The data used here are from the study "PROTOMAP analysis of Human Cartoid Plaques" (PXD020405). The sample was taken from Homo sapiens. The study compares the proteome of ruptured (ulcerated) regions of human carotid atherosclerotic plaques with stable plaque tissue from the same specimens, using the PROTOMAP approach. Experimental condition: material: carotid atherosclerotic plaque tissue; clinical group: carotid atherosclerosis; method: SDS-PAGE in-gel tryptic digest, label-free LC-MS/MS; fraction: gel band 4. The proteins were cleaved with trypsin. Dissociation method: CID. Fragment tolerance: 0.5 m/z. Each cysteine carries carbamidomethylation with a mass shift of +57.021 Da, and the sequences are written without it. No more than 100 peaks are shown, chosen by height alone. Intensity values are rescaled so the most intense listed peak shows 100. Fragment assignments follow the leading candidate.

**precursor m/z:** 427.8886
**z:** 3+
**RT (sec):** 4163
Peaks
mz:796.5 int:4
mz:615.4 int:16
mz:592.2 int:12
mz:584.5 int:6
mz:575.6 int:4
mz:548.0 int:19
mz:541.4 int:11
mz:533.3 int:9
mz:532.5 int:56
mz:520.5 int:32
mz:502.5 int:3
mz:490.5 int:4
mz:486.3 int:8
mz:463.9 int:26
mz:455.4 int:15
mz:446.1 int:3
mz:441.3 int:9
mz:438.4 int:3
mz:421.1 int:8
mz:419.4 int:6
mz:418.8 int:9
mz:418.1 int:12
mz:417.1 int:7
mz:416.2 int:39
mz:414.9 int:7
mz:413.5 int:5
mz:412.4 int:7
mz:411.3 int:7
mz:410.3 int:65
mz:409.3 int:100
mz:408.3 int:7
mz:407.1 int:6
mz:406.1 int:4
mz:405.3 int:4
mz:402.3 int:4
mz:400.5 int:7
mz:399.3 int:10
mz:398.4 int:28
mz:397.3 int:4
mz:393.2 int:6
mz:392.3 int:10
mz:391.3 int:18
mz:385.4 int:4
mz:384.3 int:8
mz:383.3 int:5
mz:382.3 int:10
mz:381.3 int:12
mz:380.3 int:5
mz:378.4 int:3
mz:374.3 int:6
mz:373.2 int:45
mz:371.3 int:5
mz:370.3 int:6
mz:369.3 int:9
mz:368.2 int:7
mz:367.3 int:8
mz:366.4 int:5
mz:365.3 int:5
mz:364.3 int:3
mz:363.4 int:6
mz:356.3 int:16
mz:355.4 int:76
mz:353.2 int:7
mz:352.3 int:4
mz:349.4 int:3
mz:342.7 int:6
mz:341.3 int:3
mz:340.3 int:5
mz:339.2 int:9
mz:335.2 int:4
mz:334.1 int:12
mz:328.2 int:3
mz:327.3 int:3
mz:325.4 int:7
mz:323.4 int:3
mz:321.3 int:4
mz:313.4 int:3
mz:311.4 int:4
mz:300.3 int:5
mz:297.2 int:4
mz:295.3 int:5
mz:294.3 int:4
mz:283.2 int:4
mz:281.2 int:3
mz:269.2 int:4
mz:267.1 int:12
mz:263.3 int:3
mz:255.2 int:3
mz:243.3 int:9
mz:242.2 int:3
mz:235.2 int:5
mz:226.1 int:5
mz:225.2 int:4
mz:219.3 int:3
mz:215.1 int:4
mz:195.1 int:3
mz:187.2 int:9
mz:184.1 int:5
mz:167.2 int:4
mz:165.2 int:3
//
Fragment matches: 295.3 y2 +YL, 334.1 y5^2 +ESR, 455.4 y7^2 +LE, 592.2 y9^2 +WS, 373.2 b3 +VWS, 486.3 b4 +L, 615.4 b5 +E, 416.2 b7^2 +ES, 374.3 b3 M+1
Peptide call: VWSLEESRYL, probability 0.60; else other, probability 0.40
Observed mass: 1280.644 Da